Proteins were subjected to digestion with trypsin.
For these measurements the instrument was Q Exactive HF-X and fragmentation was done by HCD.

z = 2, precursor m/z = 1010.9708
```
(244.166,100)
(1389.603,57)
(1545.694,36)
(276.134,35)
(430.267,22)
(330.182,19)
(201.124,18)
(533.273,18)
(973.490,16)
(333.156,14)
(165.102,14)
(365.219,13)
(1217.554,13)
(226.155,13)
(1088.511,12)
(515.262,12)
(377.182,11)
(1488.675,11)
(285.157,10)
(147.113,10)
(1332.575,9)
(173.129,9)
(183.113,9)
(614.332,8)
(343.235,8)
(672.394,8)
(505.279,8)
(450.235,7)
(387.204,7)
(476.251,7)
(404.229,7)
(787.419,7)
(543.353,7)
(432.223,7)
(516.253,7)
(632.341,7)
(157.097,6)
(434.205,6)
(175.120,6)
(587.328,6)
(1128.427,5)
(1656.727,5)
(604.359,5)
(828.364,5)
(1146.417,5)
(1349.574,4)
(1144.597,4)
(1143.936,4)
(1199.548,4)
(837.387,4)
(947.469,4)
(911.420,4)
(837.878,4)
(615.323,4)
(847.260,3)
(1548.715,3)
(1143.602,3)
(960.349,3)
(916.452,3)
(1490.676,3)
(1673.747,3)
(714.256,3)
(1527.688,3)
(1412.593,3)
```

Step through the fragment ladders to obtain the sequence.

The precursor ion (m/z 1010.9708, charge 2+) has a neutral mass of 2019.927 Da.

y ladder (C-terminus first), start = water + proton (19.018):
y1 147.113: +128.095 = K
y2 244.166: +97.053 = P
y3 343.235: +99.069 = V
y4 430.267: +87.032 = S
y5 543.353: +113.086 = L/I
y6 672.394: +129.041 = E
y7 787.419: +115.025 = D
y? 973.490: +186.071 = a gap that may be W, or A + D, or E + G (this step gives no order)
y? 1088.511: +115.021 = D
y? 1217.554: +129.043 = E
y? 1332.575: +115.021 = D
y? 1389.603: +57.028 = G
y? 1488.675: +99.072 = V
y? 1545.694: +57.019 = G
y? 1673.747: +128.053 = Q
MH+ exceeds the last y ion by 347.19, corresponding to an unresolved gap

The b ladder begins at 1.007 (a proton) and is read from the N-terminus:
b2 201.124: +200.117 = a gap that may be L/I + S, or T + V (this step gives no order)
b4 476.251: +275.127 = a gap that may be F + Q, or K + M(+15.99) (this step gives no order)
b5 533.273: +57.022 = G
b6 632.341: +99.068 = V

Between the cleavages of b 201.124 and y 1673.747, by the precursor mass: 147.07 = F

What the steps support is <200.117>FQGVGDED<186.071>DELSVPK; they leave the rest open. Each L may be isoleucine.

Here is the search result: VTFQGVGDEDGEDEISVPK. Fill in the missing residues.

VT accounts for the 200.117 gap (calc. 200.116).
GE accounts for the 186.071 gap (calc. 186.064).
Whole peptide: calculated 2019.927 Da, measured 2019.927.

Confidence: near certain, 99%
Explained peaks: [(147.113, "y1"), (157.097, "GV internal"), (173.129, "a2"), (183.113, "b2-H2O"), (201.124, "b2"), (226.155, "y2-H2O"), (244.166, "y2"), (276.134, "FQ internal"), (285.157, "QGV internal"), (330.182, "b3-H2O"), (333.156, "FQG internal"), (343.235, "y3"), (377.182, "TFQ internal"), (430.267, "y4"), (432.223, "FQGV internal"), (434.205, "TFQG internal"), (476.251, "b4"), (505.279, "a5"), (515.262, "b5-H2O"), (533.273, "b5"), (543.353, "y5"), (614.332, "b6-H2O"), (632.341, "b6"), (672.394, "y6"), (787.419, "y7"), (837.387, "y16++"), (973.490, "y9"), (1088.511, "y10"), (1199.548, "y11-H2O"), (1217.554, "y11"), (1332.575, "y12"), (1389.603, "y13"), (1488.675, "y14"), (1527.688, "y15-H2O"), (1545.694, "y15"), (1656.727, "y16-NH3"), (1673.747, "y16")]